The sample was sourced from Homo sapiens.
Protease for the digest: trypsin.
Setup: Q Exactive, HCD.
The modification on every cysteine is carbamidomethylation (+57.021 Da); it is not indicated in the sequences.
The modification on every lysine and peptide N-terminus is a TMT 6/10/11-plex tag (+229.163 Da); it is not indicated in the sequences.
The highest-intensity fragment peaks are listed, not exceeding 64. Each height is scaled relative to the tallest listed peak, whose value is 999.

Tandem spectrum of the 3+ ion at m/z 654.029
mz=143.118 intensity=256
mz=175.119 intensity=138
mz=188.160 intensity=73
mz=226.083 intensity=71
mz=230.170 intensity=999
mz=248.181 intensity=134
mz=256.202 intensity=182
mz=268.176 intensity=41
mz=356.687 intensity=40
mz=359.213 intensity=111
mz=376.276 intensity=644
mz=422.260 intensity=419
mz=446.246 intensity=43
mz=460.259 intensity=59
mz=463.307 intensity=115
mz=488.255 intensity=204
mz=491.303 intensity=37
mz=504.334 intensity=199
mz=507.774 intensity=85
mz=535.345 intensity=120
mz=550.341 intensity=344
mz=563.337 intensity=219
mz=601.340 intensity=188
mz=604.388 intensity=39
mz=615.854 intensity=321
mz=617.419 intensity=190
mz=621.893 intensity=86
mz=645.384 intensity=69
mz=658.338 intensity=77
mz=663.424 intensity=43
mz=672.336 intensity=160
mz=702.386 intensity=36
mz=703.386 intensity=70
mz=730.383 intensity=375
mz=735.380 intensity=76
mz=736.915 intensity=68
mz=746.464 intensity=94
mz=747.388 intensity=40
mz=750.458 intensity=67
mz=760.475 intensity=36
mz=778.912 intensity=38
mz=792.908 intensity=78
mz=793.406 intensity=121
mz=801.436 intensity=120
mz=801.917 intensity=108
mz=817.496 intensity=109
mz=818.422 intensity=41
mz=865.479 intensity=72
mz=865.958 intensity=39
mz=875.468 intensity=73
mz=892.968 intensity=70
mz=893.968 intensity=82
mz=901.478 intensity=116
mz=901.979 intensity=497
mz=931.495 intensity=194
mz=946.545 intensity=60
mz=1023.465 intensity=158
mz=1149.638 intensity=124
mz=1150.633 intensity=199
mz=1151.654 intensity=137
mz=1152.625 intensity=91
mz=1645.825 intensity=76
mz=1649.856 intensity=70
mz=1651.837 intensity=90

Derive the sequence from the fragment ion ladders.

At charge 3+, a precursor m/z of 654.029 gives a neutral mass of 1959.065 Da.

y series, C-terminal end first, starting from the mass of water plus a proton (19.018):
y1 376.276: +357.258 = K(+229.16)
y2 504.334: +128.058 = Q
y3 617.419: +113.085 = L/I
y4 746.464: +129.045 = E
y5 817.496: +71.032 = A
y6 946.545: +129.049 = E
Remainder from the last y ion to MH+: 1013.53 = a gap that this step does not resolve

b series (read from the N-terminus; start 1.007, a proton):
b1 359.213: +358.206 = E with the terminal +229.16
b2 488.255: +129.042 = E
b3 601.340: +113.085 = L/I
b4 730.383: +129.043 = E

b 730.383 plus y 946.545 differs from the neutral mass plus two protons by 284.15 = tentatively Q + R, order unknown

Putting the steps together: EELE[284.15]EAELQK. This is not a full sequence. L is written for L/I.

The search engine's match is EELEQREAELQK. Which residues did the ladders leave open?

The gap of 284.15 is QR, calculated 284.160.
Its calculated mass is 1959.068 Da, and the precursor gives 1959.065.

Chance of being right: 99%
Ions assigned: 376.28 -> y1; 504.33 -> y2; 617.42 -> y3; 746.46 -> y4; 817.50 -> y5; 946.55 -> y6; 615.85 -> y8(2+); 736.92 -> y10(2+); 801.44 -> y11(2+); 359.21 -> b1; 488.26 -> b2; 601.34 -> b3; 730.38 -> b4; 507.77 -> b6(2+); 672.34 -> b9(2+); 792.91 -> b11(2+); 460.26 -> a2; 702.39 -> a4; 230.17 -> cleaved tag; 793.41 -> b11(2+)+i